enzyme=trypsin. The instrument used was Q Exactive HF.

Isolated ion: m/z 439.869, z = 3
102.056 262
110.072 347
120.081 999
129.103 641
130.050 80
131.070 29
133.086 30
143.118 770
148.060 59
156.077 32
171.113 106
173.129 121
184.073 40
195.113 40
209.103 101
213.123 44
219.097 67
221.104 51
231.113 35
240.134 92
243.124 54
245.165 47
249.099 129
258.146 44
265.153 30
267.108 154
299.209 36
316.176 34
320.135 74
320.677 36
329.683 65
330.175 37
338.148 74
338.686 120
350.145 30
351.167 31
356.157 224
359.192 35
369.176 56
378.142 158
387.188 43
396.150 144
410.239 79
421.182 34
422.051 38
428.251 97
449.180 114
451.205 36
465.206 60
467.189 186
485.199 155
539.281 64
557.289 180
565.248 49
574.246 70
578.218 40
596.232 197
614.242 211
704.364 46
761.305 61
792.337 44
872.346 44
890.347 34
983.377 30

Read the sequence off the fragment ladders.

Precursor m/z = 439.869, charge = 3+, neutral mass = 1316.585 Da.

y series | from C-terminus | start H2O + H+ (19.018):
y1 148.060: +129.042 = E
y2 219.097: +71.037 = A
y3 356.157: +137.060 = H
y4 485.199: +129.042 = E
y5 614.242: +129.043 = E
y6 761.305: +147.063 = F
y7 890.347: +129.042 = E
Mass difference, last y ion to MH+: 427.25 = a gap that this step does not resolve

Series: b; read from: N-terminus; start: a proton (1.007):
b2 171.113: +170.106 = possibly A + V, or G + L/I (order not shown)
b3 299.209: +128.096 = K
b4 428.251: +129.042 = E
b5 557.289: +129.038 = E
b6 704.364: +147.075 = F

So far the sequence reads (170.106 Da)KEEFEEHAE, with masses in place of the unread parts.

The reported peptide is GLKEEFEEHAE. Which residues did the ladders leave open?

GL weighs 170.106, for the gap of 170.106.
Total: 1316.588 Da calculated, 1316.585 Da from the precursor.

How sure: confident
Ions assigned:
102.056  immonium E
110.072  immonium H
120.081  immonium F
130.050  y1-18
143.118  a2
148.060  y1
171.113  b2
209.103  HA internal
219.097  y2
240.134  KE-18 internal
249.099  EH-18 internal
258.146  KE internal
267.108  EH internal
299.209  b3
338.148  y3-18
356.157  y3
369.176  KEE-18 internal
378.142  EEH-18 internal
387.188  KEE internal
396.150  EEH internal
410.239  b4-18
428.251  b4
467.189  y4-18
485.199  y4
539.281  b5-18
557.289  b5
565.248  y9-18^2
574.246  y9^2
596.232  y5-18
614.242  y5
704.364  b6
761.305  y6
872.346  y7-18
890.347  y7